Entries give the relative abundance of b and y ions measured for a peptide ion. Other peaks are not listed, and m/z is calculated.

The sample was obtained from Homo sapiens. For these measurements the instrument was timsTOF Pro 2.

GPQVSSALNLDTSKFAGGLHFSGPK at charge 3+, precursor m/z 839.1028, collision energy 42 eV
283.140 ... 39.67 b3
301.187 ... 38.09 y3
382.208 ... 43.65 b4
469.241 ... 78.56 b5
535.287 ... 57.13 y5
556.273 ... 45.24 b6
559.293 ... 46.83 y11++
627.310 ... 52.39 b7
672.346 ... 39.67 y6
717.380 ... 18.25 y14++
740.394 ... 71.44 b8
773.399 ... 71.44 b15++
774.894 ... 84.91 y15++
842.452 ... 10.31 y8
854.437 ... 50.00 b9
888.457 ... 70.65 y17++
899.473 ... 86.52 y9
944.999 ... 61.13 y18++
970.510 ... 23.01 y10
980.518 ... 40.48 y19++
991.010 ... 84.13 b20++
1024.034 ... 57.96 y20++
1067.550 ... 100.00 y21++
1108.061 ... 76.17 b22++
1117.084 ... 62.70 y22++
1117.579 ... 94.43 y11
1181.114 ... 58.74 y23++
1185.098 ... 51.61 b24++
1245.674 ... 7.14 y12
1332.706 ... 7.14 y13

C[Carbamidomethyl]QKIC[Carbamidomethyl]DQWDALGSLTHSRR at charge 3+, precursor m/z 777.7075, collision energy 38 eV
289.096 ... 38.84 b2
417.191 ... 36.69 b3
530.276 ... 50.34 b4
549.312 ... 63.33 y10++
656.359 ... 58.25 y5
699.865 ... 75.54 y12++
763.895 ... 73.39 y13++
805.333 ... 35.25 b6
821.408 ... 66.89 y14++
901.424 ... 100.00 y15++
957.966 ... 81.30 y16++
1022.013 ... 36.69 y17++
1119.471 ... 41.72 b8
1234.498 ... 28.78 b9
1418.619 ... 8.63 b11

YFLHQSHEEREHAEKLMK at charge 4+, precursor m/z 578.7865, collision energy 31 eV
311.139 ... 49.10 b2
391.237 ... 50.88 y3
424.223 ... 46.44 b3
428.739 ... 78.56 y7++
519.332 ... 88.38 y4
561.282 ... 100.00 b4
635.832 ... 67.87 y10++
648.375 ... 43.75 y5
797.363 ... 75.00 b12++
856.471 ... 41.97 y7
876.428 ... 66.06 y14++
897.403 ... 49.10 b14++
944.958 ... 46.44 y15++
1042.474 ... 41.97 b8

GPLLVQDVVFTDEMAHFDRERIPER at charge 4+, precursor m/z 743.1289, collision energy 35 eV
268.166 ... 65.14 b3
381.250 ... 55.91 b4
478.275 ... 50.63 y7++
480.318 ... 38.82 b5
608.377 ... 53.27 b6
609.323 ... 46.04 y9++
670.399 ... 40.80 y5
713.371 ... 6.58 y11++
723.404 ... 50.63 b7
799.442 ... 35.52 y6
822.472 ... 27.64 b8
843.412 ... 100.00 y13++
900.926 ... 34.86 y14++
921.540 ... 36.84 b9
950.469 ... 68.41 b17++
951.450 ... 57.91 y15++
955.543 ... 27.64 y7
1007.983 ... 31.57 b18++
1024.984 ... 42.77 y16++
1068.609 ... 31.57 b10
1074.518 ... 42.11 y17++
1124.052 ... 26.98 y18++
1181.566 ... 34.86 y19++
1245.595 ... 52.64 y20++
1295.129 ... 56.59 y21++

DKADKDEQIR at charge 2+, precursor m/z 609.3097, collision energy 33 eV
545.304 ... 77.64 y4
660.331 ... 64.45 y5
673.315 ... 51.32 b6
788.426 ... 64.45 y6
802.358 ... 100.00 b7
903.453 ... 51.32 y7
930.416 ... 46.04 b8

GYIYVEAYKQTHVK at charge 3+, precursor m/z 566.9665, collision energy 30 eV
370.724 ... 53.47 y6++
484.288 ... 18.93 y4
487.775 ... 28.91 y8++
552.296 ... 26.90 y9++
596.308 ... 26.59 b5
601.830 ... 29.57 y10++
612.346 ... 10.63 y5
683.362 ... 100.00 y11++
739.904 ... 56.79 y12++
740.441 ... 16.28 y6
796.388 ... 15.61 b7
821.435 ... 7.64 y13++
903.505 ... 20.26 y7
974.542 ... 19.60 y8
1087.546 ... 16.94 b9
1103.584 ... 20.59 y9
1202.653 ... 14.95 y10

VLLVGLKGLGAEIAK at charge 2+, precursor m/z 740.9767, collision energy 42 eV
213.160 ... 91.16 b2
218.150 ... 100.00 y2
326.244 ... 86.72 b3
331.234 ... 77.00 y3
425.312 ... 73.44 b4
460.277 ... 78.76 y4
482.334 ... 84.96 b5
531.314 ... 52.20 y5
588.335 ... 59.28 y6
595.418 ... 69.92 b6
701.419 ... 33.62 y7
723.513 ... 43.36 b7
758.441 ... 75.24 y8
780.534 ... 53.08 b8
886.536 ... 85.84 y9
893.618 ... 34.52 b9
950.640 ... 36.28 b10
999.620 ... 69.04 y10
1056.641 ... 51.32 y11
1150.719 ... 55.76 b12
1155.710 ... 52.20 y12
1263.803 ... 37.16 b13
1268.794 ... 64.60 y13
1334.841 ... 52.20 b14

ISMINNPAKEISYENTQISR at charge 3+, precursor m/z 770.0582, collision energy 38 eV
262.151 ... 33.98 y2
332.164 ... 49.02 b3
375.235 ... 30.71 y3
445.248 ... 52.29 b4
503.294 ... 61.43 y4
505.749 ... 76.46 y8++
549.784 ... 43.14 b10++
559.291 ... 49.68 b5
604.341 ... 54.88 y5
649.842 ... 94.14 b12++
673.334 ... 44.43 b6
718.384 ... 90.19 y6
731.374 ... 50.98 b13++
734.376 ... 22.88 y12++
769.894 ... 57.52 y13++
770.387 ... 65.38 b7
795.895 ... 50.98 b14++
818.420 ... 54.25 y14++
841.424 ... 17.65 b8
847.427 ... 100.00 y7
875.442 ... 77.15 y15++
903.441 ... 44.43 b16++
932.463 ... 52.93 y16++
967.470 ... 39.21 b17++
969.519 ... 17.65 b9
989.005 ... 44.43 y17++
1010.490 ... 85.64 y8
1054.526 ... 61.43 y18++
1067.528 ... 41.82 b19++
1097.522 ... 98.68 y9
1098.042 ... 64.70 y19++
1098.561 ... 64.70 b10
1210.606 ... 56.88 y10
1211.645 ... 52.93 b11
1298.677 ... 22.88 b12
1339.649 ... 27.44 y11
1590.783 ... 12.42 b14

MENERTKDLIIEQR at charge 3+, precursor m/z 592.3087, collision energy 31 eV
261.090 ... 31.45 b2
303.178 ... 52.20 y2
432.220 ... 69.19 y3
502.727 ... 32.71 b8++
545.304 ... 50.93 y4
559.269 ... 52.83 b9++
615.811 ... 57.86 b10++
636.375 ... 100.00 y10++
658.388 ... 63.53 y5
660.277 ... 41.50 b5
672.353 ... 42.77 b11++
700.896 ... 59.77 y11++
757.918 ... 71.68 y12++
761.325 ... 84.28 b6
771.472 ... 48.44 y6
822.439 ... 79.88 y13++
886.499 ... 45.92 y7
889.420 ... 44.65 b7
1004.447 ... 47.17 b8
1117.531 ... 38.35 b9
1230.615 ... 28.93 b10

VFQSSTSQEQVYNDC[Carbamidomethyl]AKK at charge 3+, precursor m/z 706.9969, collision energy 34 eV
247.144 ... 100.00 b2
346.245 ... 35.50 y3
375.203 ... 25.49 b3
506.276 ... 29.49 y4
621.302 ... 51.51 y5
735.338 ... 10.00 y12++
735.345 ... 37.99 y6
737.346 ... 25.00 b7
785.862 ... 29.49 y13++
872.894 ... 24.50 y15++
936.923 ... 36.01 y16++
994.448 ... 22.50 b9
997.477 ... 16.50 y8
1010.457 ... 4.50 y17++
1254.578 ... 28.49 y10
1657.749 ... 23.50 y14